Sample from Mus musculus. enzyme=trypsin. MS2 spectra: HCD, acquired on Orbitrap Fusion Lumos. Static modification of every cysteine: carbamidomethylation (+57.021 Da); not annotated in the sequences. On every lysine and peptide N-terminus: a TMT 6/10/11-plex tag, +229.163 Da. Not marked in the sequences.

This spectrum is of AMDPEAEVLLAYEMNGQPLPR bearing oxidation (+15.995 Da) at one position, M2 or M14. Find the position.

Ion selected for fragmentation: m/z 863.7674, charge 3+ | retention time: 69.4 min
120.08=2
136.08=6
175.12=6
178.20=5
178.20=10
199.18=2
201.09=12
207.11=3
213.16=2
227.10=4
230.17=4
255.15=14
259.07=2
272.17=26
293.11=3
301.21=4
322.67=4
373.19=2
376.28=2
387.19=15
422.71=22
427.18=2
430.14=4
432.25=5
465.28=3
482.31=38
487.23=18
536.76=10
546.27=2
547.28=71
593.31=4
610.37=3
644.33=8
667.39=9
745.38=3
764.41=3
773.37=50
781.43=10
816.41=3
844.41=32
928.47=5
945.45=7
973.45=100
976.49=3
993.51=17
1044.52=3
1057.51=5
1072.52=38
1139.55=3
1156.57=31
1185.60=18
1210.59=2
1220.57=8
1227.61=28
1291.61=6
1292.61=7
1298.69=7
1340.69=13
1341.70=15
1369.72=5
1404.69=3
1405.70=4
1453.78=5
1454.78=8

It is on M14, making the peptide AMDPEAEVLLAYEM(ox)NGQPLPR. The evidence from b3 at 547.28, b5 at 773.37 and b7 at 973.45 fits M14 and not M2.

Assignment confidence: firm, 99%
Peak identities: 136.08 (immonium Y); 175.12 (y1); 201.09 (int(EA)); 213.16 (int(VL)); 227.10 (int(PE)); 230.17 (tag ion); 255.15 (y2-NH3); 272.17 (y2); 293.11 (int(YE)); 301.21 (b1); 427.18 (int(PEAE)); 432.25 (b2); 465.28 (y4-NH3); 482.31 (y4); 547.28 (b3); 610.37 (y5); 644.33 (b4); 667.39 (y6); 745.38 (a5); 764.41 (y7-NH3); 773.37 (b5); 781.43 (y7); 816.41 (a6); 844.41 (b6); 928.47 (y8); 945.45 (a7); 973.45 (b7); 993.51 (y9-CH4SO); 1044.52 (a8); 1057.51 (y9); 1072.52 (b8); 1156.57 (y10-CH4SO); 1185.60 (b9); 1220.57 (y10); 1227.61 (y11-CH4SO); 1291.61 (y11); 1292.61 (y11 M+1); 1298.69 (b10); 1340.69 (y12-CH4SO); 1341.70 (y12-CH4SO M+1); 1369.72 (b11); 1404.69 (y12); 1405.70 (y12 M+1); 1453.78 (y13-CH4SO); 1454.78 (y13-CH4SO M+1)